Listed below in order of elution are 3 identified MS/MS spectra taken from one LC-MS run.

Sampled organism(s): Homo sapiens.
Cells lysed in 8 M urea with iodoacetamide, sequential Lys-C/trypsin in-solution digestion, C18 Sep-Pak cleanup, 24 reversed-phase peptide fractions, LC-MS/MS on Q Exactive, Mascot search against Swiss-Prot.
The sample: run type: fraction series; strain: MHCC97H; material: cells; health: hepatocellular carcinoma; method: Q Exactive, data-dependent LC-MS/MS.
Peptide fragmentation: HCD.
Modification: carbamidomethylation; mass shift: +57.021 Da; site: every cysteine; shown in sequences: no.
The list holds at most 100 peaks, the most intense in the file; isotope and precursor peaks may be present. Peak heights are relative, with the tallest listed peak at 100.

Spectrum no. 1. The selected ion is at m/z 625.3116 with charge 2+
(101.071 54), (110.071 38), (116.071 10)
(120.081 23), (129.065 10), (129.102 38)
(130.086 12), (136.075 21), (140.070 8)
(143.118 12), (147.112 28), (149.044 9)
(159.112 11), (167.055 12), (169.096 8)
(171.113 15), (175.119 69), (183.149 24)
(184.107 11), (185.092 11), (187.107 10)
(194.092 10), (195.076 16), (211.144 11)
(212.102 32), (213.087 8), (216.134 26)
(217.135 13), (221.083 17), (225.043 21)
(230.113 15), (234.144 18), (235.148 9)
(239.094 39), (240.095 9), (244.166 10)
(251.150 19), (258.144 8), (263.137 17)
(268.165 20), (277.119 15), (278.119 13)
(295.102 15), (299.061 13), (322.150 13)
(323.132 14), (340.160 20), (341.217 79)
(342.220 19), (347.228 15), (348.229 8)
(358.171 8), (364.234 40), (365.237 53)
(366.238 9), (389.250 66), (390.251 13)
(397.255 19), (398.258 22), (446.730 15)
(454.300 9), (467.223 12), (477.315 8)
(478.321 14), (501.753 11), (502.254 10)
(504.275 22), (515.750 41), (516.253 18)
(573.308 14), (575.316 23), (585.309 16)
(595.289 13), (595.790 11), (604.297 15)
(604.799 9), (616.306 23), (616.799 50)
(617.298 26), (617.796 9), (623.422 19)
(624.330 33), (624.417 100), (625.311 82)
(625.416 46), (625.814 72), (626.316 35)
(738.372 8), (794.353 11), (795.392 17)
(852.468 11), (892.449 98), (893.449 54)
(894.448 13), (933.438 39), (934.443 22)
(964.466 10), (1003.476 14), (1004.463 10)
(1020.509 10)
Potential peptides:
#1 QTQPGYAN[Deamidated]TLR: 99%
Monoisotopic mass: 1248.6099 Da
Explained intensity: 39%
Species: Homo sapiens
Residues whose order the peaks leave open: Q1-T2, T9-L10
Peak annotations: {"175.119": "y1", "389.250": "y3", "504.275": "y4", "575.316": "y5", "738.372": "y6", "795.392": "y7", "892.449": "y8", "446.730": "y8²⁺", "1020.509": "y9", "230.113": "b2", "358.171": "b3", "1003.476": "y9-NH3", "501.753": "y9-H2O²⁺", "212.102": "b2-H2O", "213.087": "b2-NH3", "340.160": "b3-H2O", "101.071": "a1", "616.306": "precursor-H2O²⁺", "616.799": "precursor-NH3²⁺", "625.311": "precursor²⁺", "136.075": "imm. Y", "390.251": "y3 isotope", "502.254": "y9-H2O²⁺ isotope", "617.298": "precursor-NH3²⁺ isotope", "617.796": "precursor-NH3²⁺ 2nd isotope", "625.814": "precursor²⁺ isotope", "626.316": "precursor²⁺ 2nd isotope", "893.449": "y8 isotope", "894.448": "y8 2nd isotope"}

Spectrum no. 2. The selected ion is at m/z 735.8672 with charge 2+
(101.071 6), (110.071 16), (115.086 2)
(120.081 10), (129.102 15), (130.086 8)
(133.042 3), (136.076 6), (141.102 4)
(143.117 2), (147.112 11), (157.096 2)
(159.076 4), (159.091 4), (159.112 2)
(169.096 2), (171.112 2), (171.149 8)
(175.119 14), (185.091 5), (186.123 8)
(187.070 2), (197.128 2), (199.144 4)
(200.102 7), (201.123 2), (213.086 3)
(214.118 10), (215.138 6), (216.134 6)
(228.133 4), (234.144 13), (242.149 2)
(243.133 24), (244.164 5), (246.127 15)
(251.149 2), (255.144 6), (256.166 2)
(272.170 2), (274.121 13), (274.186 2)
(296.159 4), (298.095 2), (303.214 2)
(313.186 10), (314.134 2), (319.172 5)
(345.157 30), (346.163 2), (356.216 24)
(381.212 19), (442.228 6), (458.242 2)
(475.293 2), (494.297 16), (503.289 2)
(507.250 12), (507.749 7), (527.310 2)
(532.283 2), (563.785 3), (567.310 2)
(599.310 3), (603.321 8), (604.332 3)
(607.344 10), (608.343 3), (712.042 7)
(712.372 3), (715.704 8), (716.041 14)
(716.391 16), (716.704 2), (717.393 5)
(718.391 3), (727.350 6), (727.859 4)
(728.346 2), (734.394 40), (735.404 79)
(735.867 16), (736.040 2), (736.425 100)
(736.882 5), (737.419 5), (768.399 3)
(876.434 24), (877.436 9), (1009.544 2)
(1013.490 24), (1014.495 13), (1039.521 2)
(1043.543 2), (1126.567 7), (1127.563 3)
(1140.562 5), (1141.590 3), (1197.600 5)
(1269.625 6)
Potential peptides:
#1 CLALHCIANVGSR: 99%
Monoisotopic mass: 1469.7231 Da
Explained intensity: 27%
Species: Homo sapiens
Residues whose order the peaks leave open: C1-L2, C6-I7, N9-V10, G11-S12
Peak annotations: {"175.119": "y1", "319.172": "y3", "532.283": "y5", "603.321": "y6", "876.434": "y8", "1013.490": "y9", "507.250": "y9²⁺", "1126.567": "y10", "563.785": "y10²⁺", "1197.600": "y11", "599.310": "y11²⁺", "274.121": "b2", "345.157": "b3", "458.242": "b4", "133.042": "a1", "246.127": "a2", "727.350": "precursor-NH3²⁺", "735.867": "precursor²⁺", "110.071": "imm. H", "346.163": "b3 isotope", "507.749": "y9²⁺ isotope", "877.436": "y8 isotope", "1014.495": "y9 isotope", "1127.563": "y10 isotope"}

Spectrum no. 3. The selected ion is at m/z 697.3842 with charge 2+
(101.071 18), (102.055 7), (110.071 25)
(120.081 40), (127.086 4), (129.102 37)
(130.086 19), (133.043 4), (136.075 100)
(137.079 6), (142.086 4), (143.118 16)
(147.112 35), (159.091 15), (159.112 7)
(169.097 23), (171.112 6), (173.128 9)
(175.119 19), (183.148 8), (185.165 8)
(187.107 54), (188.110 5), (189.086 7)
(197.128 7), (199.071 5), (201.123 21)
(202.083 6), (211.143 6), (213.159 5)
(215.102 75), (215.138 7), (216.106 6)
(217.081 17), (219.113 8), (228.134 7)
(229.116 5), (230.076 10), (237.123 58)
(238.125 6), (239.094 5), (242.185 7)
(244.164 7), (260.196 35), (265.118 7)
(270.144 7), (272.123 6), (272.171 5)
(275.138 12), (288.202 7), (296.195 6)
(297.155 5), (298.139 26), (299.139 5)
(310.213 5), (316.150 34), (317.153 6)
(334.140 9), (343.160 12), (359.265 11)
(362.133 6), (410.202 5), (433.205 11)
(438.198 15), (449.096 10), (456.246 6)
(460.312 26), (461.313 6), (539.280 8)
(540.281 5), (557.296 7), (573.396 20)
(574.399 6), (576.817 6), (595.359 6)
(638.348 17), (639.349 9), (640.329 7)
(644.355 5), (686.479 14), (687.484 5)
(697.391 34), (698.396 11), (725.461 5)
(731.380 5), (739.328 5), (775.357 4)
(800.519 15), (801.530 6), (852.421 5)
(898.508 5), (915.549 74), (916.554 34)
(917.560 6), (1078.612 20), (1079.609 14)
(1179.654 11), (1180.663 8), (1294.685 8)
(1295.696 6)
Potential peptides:
#1 VDTYN[Deamidated]NILTVLK: 95%
Monoisotopic mass: 1392.7500 Da
Explained intensity: 66%
Species: Homo sapiens
Residues whose order the peaks leave open: none
Peak annotations: {"147.112": "y1", "260.196": "y2", "359.265": "y3", "460.312": "y4", "573.396": "y5", "686.479": "y6", "800.519": "y7", "915.549": "y8", "1078.612": "y9", "1179.654": "y10", "1294.685": "y11", "215.102": "b2", "316.150": "b3", "129.102": "y1-H2O", "130.086": "y1-NH3", "242.185": "y2-H2O", "298.139": "b3-H2O", "187.107": "a2", "173.128": "internal-TV-CO", "185.165": "internal-VL-CO", "189.086": "internal-DT-CO", "197.128": "internal-LT-H2O", "199.071": "internal-DT-H2O", "201.123": "internal-TV", "202.083": "internal-N[Deamidated]N-CO", "213.159": "internal-VL", "215.138": "internal-LT", "217.081": "internal-DT", "228.134": "internal-NI", "230.076": "internal-N[Deamidated]N", "237.123": "internal-TY-CO", "265.118": "internal-TY", "343.160": "internal-N[Deamidated]NI", "456.246": "internal-N[Deamidated]NIL", "136.075": "imm. Y", "137.079": "imm. Y isotope", "188.110": "a2 isotope", "216.106": "b2 isotope", "238.125": "internal-TY-CO isotope", "317.153": "b3 isotope", "461.313": "y4 isotope", "574.399": "y5 isotope", "687.484": "y6 isotope", "801.530": "y7 isotope", "916.554": "y8 isotope", "917.560": "y8 2nd isotope", "1079.609": "y9 isotope", "1180.663": "y10 isotope", "1295.696": "y11 isotope"}